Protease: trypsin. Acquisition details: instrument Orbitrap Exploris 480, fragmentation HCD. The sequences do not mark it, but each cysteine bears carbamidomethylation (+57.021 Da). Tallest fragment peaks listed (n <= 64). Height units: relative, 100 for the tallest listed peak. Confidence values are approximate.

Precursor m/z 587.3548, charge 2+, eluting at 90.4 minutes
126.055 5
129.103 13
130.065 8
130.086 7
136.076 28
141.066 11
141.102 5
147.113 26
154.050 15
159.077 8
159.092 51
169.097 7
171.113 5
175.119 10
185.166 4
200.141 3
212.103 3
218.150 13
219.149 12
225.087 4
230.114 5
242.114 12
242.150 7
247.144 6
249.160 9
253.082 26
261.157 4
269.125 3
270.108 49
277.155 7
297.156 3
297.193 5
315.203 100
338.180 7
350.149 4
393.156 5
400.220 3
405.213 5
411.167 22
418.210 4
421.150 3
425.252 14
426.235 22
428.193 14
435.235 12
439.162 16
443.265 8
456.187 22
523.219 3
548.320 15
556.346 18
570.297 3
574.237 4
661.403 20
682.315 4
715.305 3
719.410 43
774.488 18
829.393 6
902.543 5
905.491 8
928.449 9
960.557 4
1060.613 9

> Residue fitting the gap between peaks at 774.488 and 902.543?
Between the peaks lies a gap of 128.055, matching glutamine (Q), for which the residue mass is 128.059.

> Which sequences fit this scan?
1. IGTQLILPYR (99%)

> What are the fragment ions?
y_1 175.119
y_2 338.180
y_3 435.235
y_4 548.320
y_5 661.403
y_6 774.488
y_7 902.543
y_9 1060.613
b_2 171.113
b_4 400.220
y_3-NH3 418.210
y_7-NH3++ 443.265
Y immonium 136.076

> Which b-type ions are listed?
b2 and b4.